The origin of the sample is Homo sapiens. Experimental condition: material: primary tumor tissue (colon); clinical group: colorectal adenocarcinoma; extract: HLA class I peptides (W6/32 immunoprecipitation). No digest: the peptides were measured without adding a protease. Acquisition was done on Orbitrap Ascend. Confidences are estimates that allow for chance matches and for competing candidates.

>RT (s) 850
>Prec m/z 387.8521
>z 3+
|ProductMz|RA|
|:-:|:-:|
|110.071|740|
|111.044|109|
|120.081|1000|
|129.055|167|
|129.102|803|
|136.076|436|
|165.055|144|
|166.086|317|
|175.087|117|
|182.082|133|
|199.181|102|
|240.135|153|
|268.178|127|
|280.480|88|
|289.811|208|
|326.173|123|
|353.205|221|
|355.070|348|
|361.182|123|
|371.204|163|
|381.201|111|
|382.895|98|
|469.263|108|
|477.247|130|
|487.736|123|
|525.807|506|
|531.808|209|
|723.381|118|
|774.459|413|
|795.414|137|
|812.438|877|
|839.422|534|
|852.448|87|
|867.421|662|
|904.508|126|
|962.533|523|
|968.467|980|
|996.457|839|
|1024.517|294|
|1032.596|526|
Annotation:
F immonium: 120.081
a8+: 968.467
b8+: 996.457
H immonium: 110.071
b7+: 867.421
a7+: 839.422
y1+: 166.086
a3+: 353.205
b6-NH3++: 361.182
b5++: 326.173
b3+: 381.201
Sequences that fit:
1. RSHNRSEEF, probability 95%
Molecular formula: C47H72N18O17 | Calculated mass: 1160.5323 Da | Explained intensity: 43% | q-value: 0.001 | Protein: Metalloproteinase inhibitor 1 (TIMP1, P01033) | Position in protein: 98-106 | Stretches of unproven order: R1-H3, N4-R5, S6-E7